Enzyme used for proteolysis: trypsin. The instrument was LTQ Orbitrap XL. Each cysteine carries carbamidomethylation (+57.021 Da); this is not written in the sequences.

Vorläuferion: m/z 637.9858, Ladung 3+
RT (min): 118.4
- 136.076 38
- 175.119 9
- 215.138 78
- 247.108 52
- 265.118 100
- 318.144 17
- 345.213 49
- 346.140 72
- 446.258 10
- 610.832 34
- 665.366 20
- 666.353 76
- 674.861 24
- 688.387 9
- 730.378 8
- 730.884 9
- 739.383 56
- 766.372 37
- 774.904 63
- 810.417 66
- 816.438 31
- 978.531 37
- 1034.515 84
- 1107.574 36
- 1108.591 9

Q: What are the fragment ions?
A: 136.076: imm(Y) | 175.119: y1 | 265.118: a2 | 346.140: b3-H2O | 610.832: y10²⁺ | 665.366: y5 | 666.353: y11-NH3²⁺ | 674.861: y11²⁺ | 730.378: y12-H2O²⁺ | 730.884: y12-H2O²⁺ M+1 | 739.383: y12²⁺ | 774.904: y13²⁺ | 810.417: y14²⁺ | 978.531: y8 | 1107.574: y9

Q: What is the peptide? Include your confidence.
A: EYAAEQIEGQKTEFIR - firm, 99%

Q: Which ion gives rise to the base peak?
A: That's a2 at m/z 265.118, in other words the first 2 residues (EY), charge 1+, minus CO.

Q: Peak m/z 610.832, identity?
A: m/z 610.832 is due to y10²⁺, that is, the last 10 residues (IEGQKTEFIR), charge 2+.

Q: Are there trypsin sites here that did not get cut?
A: 1: after K11.

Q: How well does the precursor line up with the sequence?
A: The m/z calculates to 637.9864, so the error is -1.0 ppm.